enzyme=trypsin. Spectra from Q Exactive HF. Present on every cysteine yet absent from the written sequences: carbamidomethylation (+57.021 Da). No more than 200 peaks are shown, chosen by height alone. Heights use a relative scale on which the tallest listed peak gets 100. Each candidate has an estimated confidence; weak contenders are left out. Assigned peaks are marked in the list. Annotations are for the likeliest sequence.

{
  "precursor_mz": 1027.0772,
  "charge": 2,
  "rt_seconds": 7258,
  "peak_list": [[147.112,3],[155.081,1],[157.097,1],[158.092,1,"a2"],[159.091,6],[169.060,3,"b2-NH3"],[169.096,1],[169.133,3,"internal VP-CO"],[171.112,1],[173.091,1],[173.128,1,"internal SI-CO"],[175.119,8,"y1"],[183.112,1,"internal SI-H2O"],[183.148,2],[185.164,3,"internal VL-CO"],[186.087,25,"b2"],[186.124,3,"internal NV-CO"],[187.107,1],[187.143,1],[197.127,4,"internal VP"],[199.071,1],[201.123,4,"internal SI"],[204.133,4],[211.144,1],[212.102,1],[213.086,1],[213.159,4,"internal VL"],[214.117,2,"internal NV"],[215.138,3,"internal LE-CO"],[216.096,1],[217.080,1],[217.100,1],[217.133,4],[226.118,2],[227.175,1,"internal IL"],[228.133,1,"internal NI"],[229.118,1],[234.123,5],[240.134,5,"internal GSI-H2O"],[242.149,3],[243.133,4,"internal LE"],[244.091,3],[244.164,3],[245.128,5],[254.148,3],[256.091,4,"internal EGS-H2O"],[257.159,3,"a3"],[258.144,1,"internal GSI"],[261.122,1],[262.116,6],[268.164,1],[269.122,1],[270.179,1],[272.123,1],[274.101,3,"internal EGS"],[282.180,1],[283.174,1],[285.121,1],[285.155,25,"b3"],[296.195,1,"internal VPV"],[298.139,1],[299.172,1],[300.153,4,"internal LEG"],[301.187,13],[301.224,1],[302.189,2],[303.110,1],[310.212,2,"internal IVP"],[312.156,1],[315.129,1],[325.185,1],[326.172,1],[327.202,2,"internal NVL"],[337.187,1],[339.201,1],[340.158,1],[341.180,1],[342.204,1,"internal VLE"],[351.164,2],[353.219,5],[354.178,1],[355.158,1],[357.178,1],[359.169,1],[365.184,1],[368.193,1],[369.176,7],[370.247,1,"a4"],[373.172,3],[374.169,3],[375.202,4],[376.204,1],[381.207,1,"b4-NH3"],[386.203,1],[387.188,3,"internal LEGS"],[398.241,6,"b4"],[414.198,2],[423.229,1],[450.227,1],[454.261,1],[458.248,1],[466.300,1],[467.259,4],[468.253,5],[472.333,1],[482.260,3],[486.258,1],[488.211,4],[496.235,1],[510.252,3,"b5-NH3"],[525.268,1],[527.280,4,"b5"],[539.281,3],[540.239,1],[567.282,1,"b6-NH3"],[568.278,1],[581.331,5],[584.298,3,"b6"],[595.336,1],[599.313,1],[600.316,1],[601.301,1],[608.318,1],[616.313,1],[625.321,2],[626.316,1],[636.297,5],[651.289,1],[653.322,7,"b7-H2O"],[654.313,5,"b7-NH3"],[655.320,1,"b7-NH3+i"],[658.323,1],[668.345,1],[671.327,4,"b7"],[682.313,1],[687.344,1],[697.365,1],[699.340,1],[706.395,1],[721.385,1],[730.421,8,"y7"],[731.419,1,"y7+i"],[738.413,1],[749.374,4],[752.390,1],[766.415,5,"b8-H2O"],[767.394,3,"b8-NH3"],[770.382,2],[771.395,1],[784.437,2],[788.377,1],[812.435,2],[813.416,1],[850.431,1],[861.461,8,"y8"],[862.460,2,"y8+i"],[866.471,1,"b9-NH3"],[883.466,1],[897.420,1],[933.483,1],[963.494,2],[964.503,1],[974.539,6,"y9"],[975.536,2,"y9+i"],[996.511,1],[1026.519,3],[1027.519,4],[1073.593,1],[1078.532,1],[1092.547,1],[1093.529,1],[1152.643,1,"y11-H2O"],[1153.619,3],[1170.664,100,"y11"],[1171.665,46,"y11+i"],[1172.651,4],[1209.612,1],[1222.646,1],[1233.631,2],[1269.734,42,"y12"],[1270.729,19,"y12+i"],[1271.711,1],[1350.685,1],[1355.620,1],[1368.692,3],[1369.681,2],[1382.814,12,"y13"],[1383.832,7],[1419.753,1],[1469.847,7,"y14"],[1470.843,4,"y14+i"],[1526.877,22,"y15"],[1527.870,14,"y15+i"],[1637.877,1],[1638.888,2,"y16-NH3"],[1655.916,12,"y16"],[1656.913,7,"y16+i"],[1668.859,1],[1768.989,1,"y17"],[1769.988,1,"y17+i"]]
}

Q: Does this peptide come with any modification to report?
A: Modifications to report: none.

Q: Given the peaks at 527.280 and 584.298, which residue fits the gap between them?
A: The match is glycine (G): gap 57.018, residue mass 57.021.

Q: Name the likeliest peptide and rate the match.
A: ANVLEGSIVPVLMGSNILAR, 0.99

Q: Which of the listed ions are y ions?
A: y1, y7, y8, y9, y11, y12, y13, y14, y15, y16 and y17.